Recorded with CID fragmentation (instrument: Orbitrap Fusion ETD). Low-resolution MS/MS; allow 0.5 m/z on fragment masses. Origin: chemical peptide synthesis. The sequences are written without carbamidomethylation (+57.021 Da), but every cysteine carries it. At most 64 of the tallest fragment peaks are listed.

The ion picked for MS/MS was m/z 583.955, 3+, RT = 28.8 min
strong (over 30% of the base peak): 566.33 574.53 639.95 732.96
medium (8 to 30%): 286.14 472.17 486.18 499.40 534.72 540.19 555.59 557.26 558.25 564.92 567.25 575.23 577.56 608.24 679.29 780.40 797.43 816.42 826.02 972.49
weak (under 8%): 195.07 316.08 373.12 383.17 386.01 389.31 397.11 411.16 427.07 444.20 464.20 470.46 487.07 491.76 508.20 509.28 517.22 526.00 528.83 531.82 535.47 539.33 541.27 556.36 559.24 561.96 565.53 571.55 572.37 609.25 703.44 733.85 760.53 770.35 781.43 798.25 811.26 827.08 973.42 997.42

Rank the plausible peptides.
1) VGEWLPAGCTAPQHAR, 0.99

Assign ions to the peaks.
732.96 is y(13)++; 639.95 is y(12)++; 608.24 is y(5); 826.02 is y(15)++; 499.40 is y(9)++; 797.43 is y(14)++; 472.17 is b(4); 486.18 is b(9)++; 557.26 is a(5); 534.72 is y(10)++; 780.40 is y(7); 286.14 is b(3); 679.29 is y(6); 383.17 is y(3); 997.42 is y(9); 609.25 is y(5) isotope; 444.20 is a(4); 781.43 is y(7) isotope

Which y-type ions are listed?
y3, y5, y6, y7, y9, y10, y12, y13, y14 and y15.

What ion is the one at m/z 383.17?
m/z 383.17 is due to y(3), that is, the last 3 residues (HAR), charge 1+.

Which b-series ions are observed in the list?
b3, b4 and b9.